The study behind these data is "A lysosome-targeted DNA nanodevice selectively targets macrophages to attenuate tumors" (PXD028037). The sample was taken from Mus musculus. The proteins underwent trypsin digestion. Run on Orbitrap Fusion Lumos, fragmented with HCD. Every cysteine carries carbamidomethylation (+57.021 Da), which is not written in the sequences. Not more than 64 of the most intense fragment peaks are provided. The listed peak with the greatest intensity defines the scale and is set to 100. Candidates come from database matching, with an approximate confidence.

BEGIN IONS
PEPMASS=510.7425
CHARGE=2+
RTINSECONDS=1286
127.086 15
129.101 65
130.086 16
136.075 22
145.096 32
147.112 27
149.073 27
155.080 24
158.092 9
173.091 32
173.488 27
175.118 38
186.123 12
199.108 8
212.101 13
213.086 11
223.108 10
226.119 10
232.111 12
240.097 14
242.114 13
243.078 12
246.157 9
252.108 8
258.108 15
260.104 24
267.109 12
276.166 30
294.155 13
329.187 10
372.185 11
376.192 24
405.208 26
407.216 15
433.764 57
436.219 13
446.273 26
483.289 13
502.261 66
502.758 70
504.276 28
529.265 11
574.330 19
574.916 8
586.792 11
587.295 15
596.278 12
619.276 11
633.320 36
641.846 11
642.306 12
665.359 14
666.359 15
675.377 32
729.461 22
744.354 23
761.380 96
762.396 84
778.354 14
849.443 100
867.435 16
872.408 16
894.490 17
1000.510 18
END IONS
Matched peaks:
175.12	y1
276.17	y2
405.21	y3
504.28	y4
633.32	y5
761.38	y6
260.10	b2
158.09	y1-NH3
744.35	y6-NH3
372.19	y6-H2O 2+
872.41	y7-NH3
436.22	y7-H2O 2+
243.08	b2-NH3
232.11	a2
Top hit: MQQEVETR [99%]
Chemical formula: C40H69N13O16S | Calculated monoisotopic mass: 1019.4706 Da | Precursor error: -0.1 ppm | Share of listed intensity explained: 24% | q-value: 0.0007 | From protein: Kinesin-like protein KIF16B (Kif16b, B1AVY7) | Taxon: Mus musculus | Precursor neutral mass: 1019.470 Da | Residues the ladder does not order: M1-Q2